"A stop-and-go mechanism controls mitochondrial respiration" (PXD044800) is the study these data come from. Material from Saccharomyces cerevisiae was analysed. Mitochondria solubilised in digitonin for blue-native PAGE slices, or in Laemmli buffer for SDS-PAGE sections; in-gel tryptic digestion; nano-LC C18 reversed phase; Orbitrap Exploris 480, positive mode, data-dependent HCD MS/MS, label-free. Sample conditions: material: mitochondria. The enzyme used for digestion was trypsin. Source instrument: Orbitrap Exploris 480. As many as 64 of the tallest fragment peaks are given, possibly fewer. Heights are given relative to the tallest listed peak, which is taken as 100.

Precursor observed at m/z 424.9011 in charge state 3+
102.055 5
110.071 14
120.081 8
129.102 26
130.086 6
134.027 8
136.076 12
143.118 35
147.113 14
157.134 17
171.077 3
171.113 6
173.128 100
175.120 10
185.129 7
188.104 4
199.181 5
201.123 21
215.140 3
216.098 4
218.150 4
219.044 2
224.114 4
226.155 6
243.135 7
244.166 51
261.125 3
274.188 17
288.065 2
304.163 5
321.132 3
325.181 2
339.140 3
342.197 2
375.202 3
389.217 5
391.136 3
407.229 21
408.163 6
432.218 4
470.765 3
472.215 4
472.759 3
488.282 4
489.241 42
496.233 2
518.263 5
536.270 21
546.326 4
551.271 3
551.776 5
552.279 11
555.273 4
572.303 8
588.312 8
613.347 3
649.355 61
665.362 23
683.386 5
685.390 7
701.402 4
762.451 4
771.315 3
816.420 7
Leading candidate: NTLKDLVGQER
P(correct): 99%
Mods: none | Elemental formula: C53H93N17O19 | Calculated mass: 1271.6834 Da | Precursor mass error: -1.5 ppm | Explained intensity: 18% | Cleavages seen: 9 of 10 | Source protein: ATPase synthesis protein 25, mitochondrial (ATP25, Q03153) | Residues: 338-348 | Order not fixed by the main ion series: N1-T2
Identified fragments: immonium E 102.06, y1 175.12, a2 188.10, b2 216.10, y2 304.16, y6-H2O++ 342.20, y3 432.22, y4-NH3 472.22, y8++ 472.76, y4 489.24, b5-NH3 555.27, b5 572.30, y5 588.31, y6-H2O 683.39, b6 685.39, y6 701.40, y7 816.42